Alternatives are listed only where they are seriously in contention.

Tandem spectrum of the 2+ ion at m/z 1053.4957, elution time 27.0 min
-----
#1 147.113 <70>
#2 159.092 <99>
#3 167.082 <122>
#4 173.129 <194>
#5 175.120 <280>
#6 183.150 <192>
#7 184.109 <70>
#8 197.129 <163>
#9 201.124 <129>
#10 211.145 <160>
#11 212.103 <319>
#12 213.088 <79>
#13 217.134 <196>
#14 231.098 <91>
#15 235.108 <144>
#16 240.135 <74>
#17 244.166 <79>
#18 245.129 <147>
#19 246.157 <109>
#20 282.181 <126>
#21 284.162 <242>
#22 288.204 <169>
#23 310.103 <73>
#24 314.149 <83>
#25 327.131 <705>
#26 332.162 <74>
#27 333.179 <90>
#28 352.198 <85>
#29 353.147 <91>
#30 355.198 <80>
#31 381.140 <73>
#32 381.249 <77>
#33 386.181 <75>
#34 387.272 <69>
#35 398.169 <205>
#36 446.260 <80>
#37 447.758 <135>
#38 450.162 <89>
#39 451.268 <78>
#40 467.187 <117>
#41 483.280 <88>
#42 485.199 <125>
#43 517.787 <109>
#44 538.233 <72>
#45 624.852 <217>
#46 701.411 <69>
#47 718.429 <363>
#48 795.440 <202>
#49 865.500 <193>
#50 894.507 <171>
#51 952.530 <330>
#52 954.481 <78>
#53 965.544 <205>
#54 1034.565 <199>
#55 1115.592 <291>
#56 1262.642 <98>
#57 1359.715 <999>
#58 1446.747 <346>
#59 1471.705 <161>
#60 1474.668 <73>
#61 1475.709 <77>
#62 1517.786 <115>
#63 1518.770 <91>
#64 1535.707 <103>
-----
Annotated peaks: 175.120: y1 +R, 387.272: y3 +LV, 718.429: y6 +PSF, 865.500: y7 +F, 952.530: y8 +S, 1115.592: y9 +Y, 1359.715: y11 +PF, 1446.747: y12 +S, 1517.786: y13 +A, 235.108: a2, 332.162: a3, 327.131: PND internal, 398.169: PNDA internal, 485.199: PNDAS internal
Top hit: DFPNDASPFYSFPSFLVR
Posterior probability: 0.90
Modifications: none | Precursor mass error: -6.0 ppm | Matched intensity: 41% | Cleavages seen: 9 of 17 | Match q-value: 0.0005 | Precursor neutral mass: 2104.977 Da

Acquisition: The protein sample was treated with trypsin for digestion. Acquisition: HCD on Q Exactive.